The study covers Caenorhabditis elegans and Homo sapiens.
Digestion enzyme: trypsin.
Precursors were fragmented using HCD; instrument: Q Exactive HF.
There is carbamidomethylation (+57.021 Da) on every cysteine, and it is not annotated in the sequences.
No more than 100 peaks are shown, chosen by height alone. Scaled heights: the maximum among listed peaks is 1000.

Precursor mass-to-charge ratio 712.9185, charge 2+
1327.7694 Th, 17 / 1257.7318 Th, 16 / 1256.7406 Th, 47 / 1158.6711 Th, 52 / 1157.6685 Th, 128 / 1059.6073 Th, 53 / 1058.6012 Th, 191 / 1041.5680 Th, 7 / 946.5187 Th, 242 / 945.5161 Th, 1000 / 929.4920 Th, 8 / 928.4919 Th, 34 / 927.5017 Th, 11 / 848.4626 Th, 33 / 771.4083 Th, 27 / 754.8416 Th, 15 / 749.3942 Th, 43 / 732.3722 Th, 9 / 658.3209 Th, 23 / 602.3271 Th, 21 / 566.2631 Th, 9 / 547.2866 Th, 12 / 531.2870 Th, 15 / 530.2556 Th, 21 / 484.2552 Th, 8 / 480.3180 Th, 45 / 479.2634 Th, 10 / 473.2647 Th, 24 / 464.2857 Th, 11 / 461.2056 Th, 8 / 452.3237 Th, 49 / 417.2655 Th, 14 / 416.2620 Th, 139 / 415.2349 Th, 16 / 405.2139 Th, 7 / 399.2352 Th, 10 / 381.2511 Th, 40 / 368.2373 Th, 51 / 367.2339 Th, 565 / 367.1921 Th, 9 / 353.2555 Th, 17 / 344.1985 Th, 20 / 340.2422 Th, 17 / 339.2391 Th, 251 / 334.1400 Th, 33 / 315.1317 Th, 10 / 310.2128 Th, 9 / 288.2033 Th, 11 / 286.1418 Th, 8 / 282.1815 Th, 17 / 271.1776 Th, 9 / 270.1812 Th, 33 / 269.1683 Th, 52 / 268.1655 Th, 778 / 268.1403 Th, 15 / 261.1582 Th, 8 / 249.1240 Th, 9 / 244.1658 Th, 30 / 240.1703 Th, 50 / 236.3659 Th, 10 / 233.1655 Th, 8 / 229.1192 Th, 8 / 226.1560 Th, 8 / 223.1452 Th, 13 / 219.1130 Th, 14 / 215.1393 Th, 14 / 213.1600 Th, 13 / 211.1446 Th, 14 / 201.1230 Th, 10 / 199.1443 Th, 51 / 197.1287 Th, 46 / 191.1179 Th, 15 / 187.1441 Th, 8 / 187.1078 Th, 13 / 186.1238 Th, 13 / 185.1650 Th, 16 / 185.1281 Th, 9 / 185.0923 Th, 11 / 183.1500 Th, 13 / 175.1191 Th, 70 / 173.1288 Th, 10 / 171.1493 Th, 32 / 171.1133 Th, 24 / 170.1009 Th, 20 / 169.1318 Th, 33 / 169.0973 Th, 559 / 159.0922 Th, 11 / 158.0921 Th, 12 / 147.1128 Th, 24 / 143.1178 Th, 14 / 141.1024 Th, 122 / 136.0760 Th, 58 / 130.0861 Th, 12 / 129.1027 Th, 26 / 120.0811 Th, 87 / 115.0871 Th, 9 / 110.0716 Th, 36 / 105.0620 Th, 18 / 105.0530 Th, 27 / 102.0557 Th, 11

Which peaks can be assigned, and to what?
| m/z | ion |
|---|---|
| 175.1191 | y(1)+ |
| 288.2033 | y(2)+ |
| 416.2620 | y(3)+ |
| 531.2870 | y(4)+ |
| 602.3271 | y(5)+ |
| 749.3942 | y(6)+ |
| 848.4626 | y(7)+ |
| 945.5161 | y(8)+ |
| 473.2647 | y(8)++ |
| 1058.6012 | y(9)+ |
| 1157.6685 | y(10)+ |
| 1256.7406 | y(11)+ |
| 1327.7694 | y(12)+ |
| 169.0973 | b(2)+ |
| 268.1655 | b(3)+ |
| 367.2339 | b(4)+ |
| 480.3180 | b(5)+ |
| 158.0921 | y(1)-NH3+ |
| 271.1776 | y(2)-NH3+ |
| 399.2352 | y(3)-NH3+ |
| 732.3722 | y(6)-NH3+ |
| 927.5017 | y(8)-H2O+ |
| 928.4919 | y(8)-NH3+ |
| 1041.5680 | y(9)-NH3+ |
| 141.1024 | a(2)+ |
| 240.1703 | a(3)+ |
| 339.2391 | a(4)+ |
| 452.3237 | a(5)+ |
| 143.1178 | internal AV-CO |
| 169.1318 | internal PV-CO |
| 171.1133 | internal AV |
| 171.1493 | internal VV-CO |
| 183.1500 | internal IP-CO |
| 185.1650 | internal VI-CO |
| 191.1179 | internal FA-CO |
| 197.1287 | internal PV |
| 199.1443 | internal VV |
| 211.1446 | internal IP |
| 213.1600 | internal VI |
| 219.1130 | internal FA |
| 270.1812 | internal AVV |
| 310.2128 | internal VIP |
| 315.1317 | internal ADQ |
| 334.1400 | internal FAD |
| 344.1985 | internal PVF |
| 415.2349 | internal PVFA |
| 658.3209 | internal PVFADQ |
| 120.0811 | F immonium |
| 170.1009 | b(2)+ isotope |
| 269.1683 | b(3)+ isotope |
| 340.2422 | a(4)+ isotope |
| 368.2373 | b(4)+ isotope |
| 417.2655 | y(3)+ isotope |
| 929.4920 | y(8)-NH3+ isotope |
| 946.5187 | y(8)+ isotope |
| 1059.6073 | y(9)+ isotope |
| 1158.6711 | y(10)+ isotope |

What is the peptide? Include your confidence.
PAVVIPVFADQIR (99%)

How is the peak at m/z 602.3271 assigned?
The identity of the m/z 602.3271 peak is y(5)+: the last 5 residues (ADQIR), charge 1+.

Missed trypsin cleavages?
There are none.

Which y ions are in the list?
y1, y2, y3, y4, y5, y6, y7, y8, y9, y10, y11 and y12.

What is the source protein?
glucuronosyltransferase (ugt-29, H2L0C9, Caenorhabditis elegans), residues 393 to 405.